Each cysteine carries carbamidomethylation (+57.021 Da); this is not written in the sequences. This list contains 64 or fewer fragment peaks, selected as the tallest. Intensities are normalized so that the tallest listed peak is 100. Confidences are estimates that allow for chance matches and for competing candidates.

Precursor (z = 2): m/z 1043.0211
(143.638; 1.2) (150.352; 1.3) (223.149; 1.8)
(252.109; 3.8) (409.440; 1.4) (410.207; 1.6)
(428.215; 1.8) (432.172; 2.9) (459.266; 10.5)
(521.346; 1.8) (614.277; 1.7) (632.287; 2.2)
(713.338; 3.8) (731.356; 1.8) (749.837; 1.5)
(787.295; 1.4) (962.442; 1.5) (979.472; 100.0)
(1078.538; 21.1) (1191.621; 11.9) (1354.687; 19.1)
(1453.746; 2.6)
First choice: SLSSAADVYLVPGNHDGNIR 0.90
Modifications: none
Elemental formula: C89H141N27O31
Share of listed intensity explained: 92%
Bond coverage: 6 of 19
Protein match: Putative phosphoesterase (NVIE_008660, A0A060HNE7)
Protein positions: 95-114
Taxon: Nitrososphaera viennensis
Neutral mass: 2084.028 Da
Stretches of unproven order: S1-D7, P12-D16, G17-R20
Annotated peaks:
| m/z | ion |
|---|---|
| 252.109 | int(NH) |
| 428.215 | b5-H2O |
| 459.266 | y4 |
| 614.277 | b7-H2O |
| 632.287 | b7 |
| 713.338 | b8-H2O |
| 731.356 | b8 |
| 962.442 | y9-NH3 |
| 979.472 | y9 |
| 1078.538 | y10 |
| 1191.621 | y11 |
| 1354.687 | y12 |
| 1453.746 | y13 |

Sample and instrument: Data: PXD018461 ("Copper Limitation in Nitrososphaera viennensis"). Sample from Nitrososphaera viennensis EN76. Experimental condition: strain: EN76; material: cells; treatment: copper limitation (TETA chelator); time: 13 days; extract: TRIzol protein extract. Enzyme: trypsin. Spectrometer: Q Exactive Plus. The software merged each recognised isotope cluster into one peak at charge 1.